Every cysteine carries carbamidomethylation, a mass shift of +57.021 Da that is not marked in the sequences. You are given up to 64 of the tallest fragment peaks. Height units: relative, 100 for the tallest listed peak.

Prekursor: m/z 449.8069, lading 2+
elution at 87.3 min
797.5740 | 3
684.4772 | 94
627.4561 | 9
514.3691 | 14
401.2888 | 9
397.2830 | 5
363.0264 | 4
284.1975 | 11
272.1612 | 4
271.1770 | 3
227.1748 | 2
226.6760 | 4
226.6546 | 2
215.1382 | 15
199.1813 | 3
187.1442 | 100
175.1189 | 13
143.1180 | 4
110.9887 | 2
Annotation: {"y1 +R": 175.12, "y3 +LL": 401.29, "y4 +L": 514.37, "y5 +L": 627.46, "y6 +G": 684.48, "y7 +L": 797.57, "b2 +TL": 215.14, "b3 +G": 272.16, "y2-NH3": 271.18, "a2": 187.14, "int(LL-CO)": 199.18, "int(LL)": 227.17, "int(LGL)": 284.20, "int(LGLL)": 397.28}
Call: TLGLLLLR
Confidence: 99%
Modifications: none; Calculated monoisotopic mass: 897.6011 Da; Precursor mass error: -2.1 ppm; Bonds covered: 6 of 7; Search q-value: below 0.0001; Measured neutral mass: 897.599 Da; Residues the ladder does not order: none

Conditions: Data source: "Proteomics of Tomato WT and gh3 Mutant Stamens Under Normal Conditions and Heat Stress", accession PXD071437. Taxonomy: Solanum lycopersicum. Conditions of this sample: strain: Micro-Tom; material: stamens from 10 mm floral buds. enzyme=trypsin. MS instrument: Q Exactive.